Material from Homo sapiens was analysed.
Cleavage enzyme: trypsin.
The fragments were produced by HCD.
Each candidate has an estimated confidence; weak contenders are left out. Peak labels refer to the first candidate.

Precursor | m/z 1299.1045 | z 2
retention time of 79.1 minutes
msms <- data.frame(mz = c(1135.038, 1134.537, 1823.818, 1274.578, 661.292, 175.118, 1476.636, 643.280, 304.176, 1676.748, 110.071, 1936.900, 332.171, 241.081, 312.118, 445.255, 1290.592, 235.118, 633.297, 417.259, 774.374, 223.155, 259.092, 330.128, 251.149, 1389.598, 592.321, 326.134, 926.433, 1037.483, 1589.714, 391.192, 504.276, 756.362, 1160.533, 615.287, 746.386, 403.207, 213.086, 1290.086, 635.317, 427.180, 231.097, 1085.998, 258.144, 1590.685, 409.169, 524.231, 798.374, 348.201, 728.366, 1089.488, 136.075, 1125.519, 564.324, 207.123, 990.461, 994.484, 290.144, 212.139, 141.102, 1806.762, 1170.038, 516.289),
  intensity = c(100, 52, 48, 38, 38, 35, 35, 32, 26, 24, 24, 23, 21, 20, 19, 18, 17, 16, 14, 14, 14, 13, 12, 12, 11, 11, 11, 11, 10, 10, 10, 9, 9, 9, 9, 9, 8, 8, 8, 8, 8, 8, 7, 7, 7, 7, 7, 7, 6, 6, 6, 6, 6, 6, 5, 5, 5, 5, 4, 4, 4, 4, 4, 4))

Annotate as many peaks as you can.
y1 +R (175.118); y2 +D (290.144); y3 +T (391.192); y4 +L (504.276); y5 +M (635.317); y6 +Y (798.374); y7 +Q (926.433); y8 +Y (1089.488); y9 +A (1160.533); y10 +N (1274.578); y11 +D (1389.598); y12 +S (1476.636); y13 +I (1589.714); y14 +S (1676.748); y15 +F (1823.818); y16 +I (1936.900); y17^2 +H (1037.483); y18^2 +P (1085.998); y19^2 +P (1134.537); b2 +(ac)-SE (259.092); b3 +A (330.128); b4 +P (427.180); b5 +P (524.231); b6 +H (661.292); b7 +I (774.374); y19-H2O^2 (1125.519); b2-H2O (241.081); b3-H2O (312.118); b4-H2O (409.169); b6-H2O (643.280); b7-H2O (756.362); b9-H2O (990.461); a2 (231.097); a6 (633.297); parent-H2O^2 (1290.086); parent-NH3^2 (1290.592); int(PH-CO) (207.123); int(HI-CO) (223.155); int(PH) (235.118); int(HI) (251.149); int(PPH) (332.171); int(PHI) (348.201); int(APPH) (403.207); int(PPHI) (445.255); int(PPHIF) (592.321); imm(H) (110.071); imm(Y) (136.075); y19^2 13C (1135.038)

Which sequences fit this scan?
(ac)-SEAPPHIFSISDNAYQYMLTDR (very high)